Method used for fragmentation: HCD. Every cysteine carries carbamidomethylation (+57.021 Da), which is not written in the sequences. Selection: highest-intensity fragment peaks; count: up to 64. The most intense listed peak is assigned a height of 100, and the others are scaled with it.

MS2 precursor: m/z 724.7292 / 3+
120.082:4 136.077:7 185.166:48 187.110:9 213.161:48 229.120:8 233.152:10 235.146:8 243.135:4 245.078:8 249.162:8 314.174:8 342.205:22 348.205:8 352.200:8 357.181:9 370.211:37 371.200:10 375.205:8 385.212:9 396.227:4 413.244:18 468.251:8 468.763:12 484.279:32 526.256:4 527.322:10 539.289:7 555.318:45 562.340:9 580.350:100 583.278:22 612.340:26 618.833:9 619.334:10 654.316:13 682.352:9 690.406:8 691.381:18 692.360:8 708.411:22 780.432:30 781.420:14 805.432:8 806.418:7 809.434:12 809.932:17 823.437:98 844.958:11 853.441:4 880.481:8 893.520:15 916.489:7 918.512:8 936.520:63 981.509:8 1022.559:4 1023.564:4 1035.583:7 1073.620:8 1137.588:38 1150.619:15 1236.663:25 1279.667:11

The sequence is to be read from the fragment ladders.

The 3+ precursor at m/z 724.7292 corresponds to a neutral mass of 2171.166 Da.

y series, C-terminal residue first, counted from water plus a proton (19.018):
y2 233.152: +214.134 = possibly L/I + T
y3 370.211: +137.059 = H
y5 580.350: +210.139 = possibly L/I + P
y6 708.411: +128.061 = Q
y7 823.437: +115.026 = D
y8 936.520: +113.083 = L/I
y9 1035.583: +99.063 = V
y10 1150.619: +115.036 = D
y11 1279.667: +129.048 = E
Difference between MH+ and the last y ion: 892.51 = a stretch that the mass alone does not identify

Reading from the N-terminal end, the b series starts at a proton (1.007):
b2 213.161: +212.154 = possibly L/I + V
b3 342.205: +129.044 = E
b4 413.244: +71.039 = A
b5 484.279: +71.035 = A
b6 555.318: +71.039 = A
b7 612.340: +57.022 = G
b9 780.432: +168.092 = possibly A + P
b10 893.520: +113.088 = L/I
b11 1022.559: +129.039 = E
b12 1137.588: +115.029 = D
b13 1236.663: +99.075 = V

Partial sequence: [gap 212.154]EAAAG[gap 168.092]LEDVLDQ[gap 210.139]H[gap 214.134]. Any L could be I.

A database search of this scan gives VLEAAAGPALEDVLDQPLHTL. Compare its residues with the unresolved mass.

212.154 = VL (calculated 212.152)
168.092 = PA (calculated 168.090)
210.139 = PL (calculated 210.137)
214.134 = TL (calculated 214.132)
Its calculated mass is 2171.147 Da, and the precursor gives 2171.166.

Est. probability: 99%
Marked peaks: [(185.17, "a2"), (213.16, "b2"), (229.12, "LD internal"), (233.15, "y2"), (243.14, "LE internal"), (245.08, "ED internal"), (314.17, "LEA internal"), (342.21, "b3"), (348.21, "PLH internal"), (352.20, "y3-H2O"), (357.18, "LDQ internal"), (370.21, "y3"), (385.21, "LEAA internal"), (413.24, "b4"), (468.76, "y8^2+"), (484.28, "b5"), (526.26, "PALED internal"), (527.32, "a6"), (555.32, "b6"), (562.34, "y5-H2O"), (580.35, "y5"), (612.34, "b7"), (690.41, "y6-H2O"), (691.38, "b8-H2O"), (708.41, "y6"), (780.43, "b9"), (805.43, "y7-H2O"), (806.42, "y7-NH3"), (809.43, "y15^2+"), (809.93, "y15^2+ iso1"), (823.44, "y7"), (844.96, "y16^2+"), (880.48, "y17^2+"), (893.52, "b10"), (918.51, "y8-H2O"), (936.52, "y8"), (1022.56, "b11"), (1023.56, "b11 iso1"), (1035.58, "y9"), (1137.59, "b12"), (1150.62, "y10"), (1236.66, "b13"), (1279.67, "y11")]